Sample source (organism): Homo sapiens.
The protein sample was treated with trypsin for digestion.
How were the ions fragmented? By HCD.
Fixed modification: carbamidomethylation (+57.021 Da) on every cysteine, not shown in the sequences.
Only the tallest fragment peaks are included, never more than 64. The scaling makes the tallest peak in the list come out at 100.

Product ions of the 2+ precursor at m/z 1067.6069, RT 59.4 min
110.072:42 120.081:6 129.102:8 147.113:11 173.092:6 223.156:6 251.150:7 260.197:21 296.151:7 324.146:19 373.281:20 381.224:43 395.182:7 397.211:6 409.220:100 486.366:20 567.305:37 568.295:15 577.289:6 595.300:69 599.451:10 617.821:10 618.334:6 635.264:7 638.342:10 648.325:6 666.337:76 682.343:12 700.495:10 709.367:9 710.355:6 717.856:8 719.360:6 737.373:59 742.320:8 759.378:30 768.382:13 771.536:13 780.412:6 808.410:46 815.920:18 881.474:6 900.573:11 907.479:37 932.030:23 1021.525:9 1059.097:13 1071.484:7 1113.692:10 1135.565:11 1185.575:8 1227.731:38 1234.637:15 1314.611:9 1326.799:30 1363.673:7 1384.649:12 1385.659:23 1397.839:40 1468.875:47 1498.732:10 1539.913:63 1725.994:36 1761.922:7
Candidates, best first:
1) SALHWAAAVNNVEATLLLLK, probability 0.99
PTMs: none; Formula: C98H160N26O27; Calculated monoisotopic mass: 2133.1946 Da; Source protein: Neurogenic locus notch homolog protein 2 (NOTCH2, Q04721); Organism: Homo sapiens; Neutral mass: 2133.199 Da; Stretches of unproven order: S1-L3
Ions assigned:
- 110.07: immonium H
- 129.10: y1-H2O
- 147.11: y1
- 173.09: internal AT
- 223.16: internal LH-CO
- 251.15: internal LH
- 260.20: y2
- 296.15: internal HW-CO
- 324.15: internal HW
- 373.28: y3
- 381.22: a4
- 395.18: internal HWA
- 409.22: b4
- 486.37: y4
- 567.31: a5
- 577.29: b5-H2O
- 595.30: b5
- 599.45: y5
- 617.82: b12++
- 638.34: a6
- 648.33: b6-H2O
- 666.34: b6
- 682.34: b13++
- 700.50: y6
- 717.86: b14++
- 719.36: b7-H2O
- 737.37: b7
- 759.38: b15-H2O++
- 768.38: b15++
- 771.54: y7
- 780.41: a8
- 808.41: b8
- 815.92: b16-H2O++
- 881.47: b17++
- 900.57: y8
- 907.48: b9
- 932.03: y17++
- 1021.53: b10
- 1059.10: prec-NH3++
- 1113.69: y10
- 1135.57: b11
- 1227.73: y11
- 1234.64: b12
- 1326.80: y12
- 1363.67: b13
- 1397.84: y13
- 1468.88: y14
- 1539.91: y15
- 1725.99: y16
- 1761.92: b17